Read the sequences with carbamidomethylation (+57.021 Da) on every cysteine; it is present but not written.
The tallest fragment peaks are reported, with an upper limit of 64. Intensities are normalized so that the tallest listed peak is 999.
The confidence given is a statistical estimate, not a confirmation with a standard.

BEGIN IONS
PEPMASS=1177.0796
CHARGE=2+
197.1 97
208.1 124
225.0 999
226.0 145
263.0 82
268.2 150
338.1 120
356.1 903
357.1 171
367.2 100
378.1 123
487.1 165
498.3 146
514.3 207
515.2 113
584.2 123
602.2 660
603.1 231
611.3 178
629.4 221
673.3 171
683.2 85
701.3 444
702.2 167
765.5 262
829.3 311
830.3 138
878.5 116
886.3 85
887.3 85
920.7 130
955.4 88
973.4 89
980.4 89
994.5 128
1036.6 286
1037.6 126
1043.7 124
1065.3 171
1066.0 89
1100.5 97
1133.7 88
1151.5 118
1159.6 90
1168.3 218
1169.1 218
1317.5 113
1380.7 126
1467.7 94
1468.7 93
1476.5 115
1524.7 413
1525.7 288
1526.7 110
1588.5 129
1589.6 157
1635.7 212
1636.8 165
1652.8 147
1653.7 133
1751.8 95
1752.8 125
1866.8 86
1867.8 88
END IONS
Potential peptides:
1) SHMMDVQGSTQDSAIK[Label:13C(6)15N(2)]DFVLK[Label:13C(6)15N(2)], very high
Formula: C87[13C]12H161N23[15N]4O34S2
Calculated mass: 2352.1425 Da
Intensity explained: 79%
Source protein: Protein disulfide-isomerase A4 (PDIA4, P13667)
Residues: 371-391
Taxon: Homo sapiens
Annotated peaks: {"225.0": "b2", "356.1": "b3", "602.2": "b5", "701.3": "b6", "1524.7": "y14", "829.3": "b7", "1525.7": "y14 isotope", "1036.6": "y9", "765.5": "y6", "603.1": "b5 isotope", "629.4": "y5", "1168.3": "precursor-H2O++", "514.3": "y4", "611.3": "y5-H2O", "673.3": "a6", "1065.3": "y19++", "357.1": "b3 isotope", "702.2": "b6 isotope", "487.1": "b4", "1589.6": "b15 isotope", "268.2": "y2", "1652.8": "y15", "830.3": "b7 isotope", "1653.7": "y15 isotope", "1588.5": "b15", "1037.6": "y9 isotope", "1380.7": "y12", "1752.8": "y16 isotope", "208.1": "b2-NH3", "584.2": "b5-H2O", "338.1": "b3-H2O", "1151.5": "y10", "878.5": "y7", "1317.5": "b12", "367.2": "y3", "197.1": "a2", "1751.8": "y16", "1467.7": "y13", "1468.7": "y13 isotope", "973.4": "b9", "955.4": "b9-H2O", "1133.7": "y20++ or y10-H2O", "886.3": "b8", "683.2": "b6-H2O"}

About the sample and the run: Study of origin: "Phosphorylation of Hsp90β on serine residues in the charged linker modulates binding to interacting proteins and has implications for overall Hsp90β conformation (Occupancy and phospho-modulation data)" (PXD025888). The sample was obtained from Homo sapiens. The mass spectrometer used for acquisition was Orbitrap Fusion. Expect fragment mass errors of up to 0.5 m/z.